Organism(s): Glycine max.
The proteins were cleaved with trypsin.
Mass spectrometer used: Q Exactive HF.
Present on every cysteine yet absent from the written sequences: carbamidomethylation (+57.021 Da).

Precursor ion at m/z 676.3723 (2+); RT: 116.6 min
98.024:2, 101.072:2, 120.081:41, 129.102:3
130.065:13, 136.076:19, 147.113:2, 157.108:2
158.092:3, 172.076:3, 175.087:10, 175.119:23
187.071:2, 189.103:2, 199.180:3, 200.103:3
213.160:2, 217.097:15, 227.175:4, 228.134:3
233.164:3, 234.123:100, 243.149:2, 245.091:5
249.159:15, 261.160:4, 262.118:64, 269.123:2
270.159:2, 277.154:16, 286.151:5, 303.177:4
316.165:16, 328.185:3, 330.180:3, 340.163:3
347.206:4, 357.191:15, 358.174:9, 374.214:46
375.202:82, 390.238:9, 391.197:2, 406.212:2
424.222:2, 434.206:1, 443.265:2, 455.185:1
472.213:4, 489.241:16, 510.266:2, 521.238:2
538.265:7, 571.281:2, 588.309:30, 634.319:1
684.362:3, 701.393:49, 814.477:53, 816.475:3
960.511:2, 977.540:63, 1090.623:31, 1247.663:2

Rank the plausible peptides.
  NFLYILVDAQR - 99%

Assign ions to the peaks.
a(2)+ 234.123
b(3)+ 375.202
b(2)+ 262.118
y(8)+ 977.540
y(7)+ 814.477
y(6)+ 701.393
y(3)+ 374.214
imm. F 120.081
y(9)+ 1090.623
y(5)+ 588.309
y(1)+ 175.119
imm. Y 136.076
int(LY) 277.154
y(4)+ 489.241
b(3)-H2O+ 357.191
int(LY-CO) 249.159
b(3)-NH3+ 358.174
int(LYI) 390.238
b(4)+ 538.265
b(2)-NH3+ 245.091
y(2)-NH3+ 286.151
y(2)+ 303.177
a(3)+ 347.206
y(4)-NH3+ 472.213
int(FL) 261.160
int(IL) 227.175
int(FL-CO) 233.164
y(1)-NH3+ 158.092
int(AQ) 200.103
int(IL-CO) 199.180
y(6)-NH3+ 684.362
int(LVD) 328.185
b(4)-NH3+ 521.238
imm. Q 101.072
y(5)-NH3+ 571.281
int(DA) 187.071
int(FLY) 424.222
int(LV) 213.160
y(1)-H2O+ 157.108
b(8)-H2O+ 960.511
b(5)-NH3+ 634.319

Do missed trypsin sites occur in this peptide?
No, none.

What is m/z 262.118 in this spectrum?
The m/z 262.118 peak is b(2)+, meaning the first 2 residues (NF), charge 1+.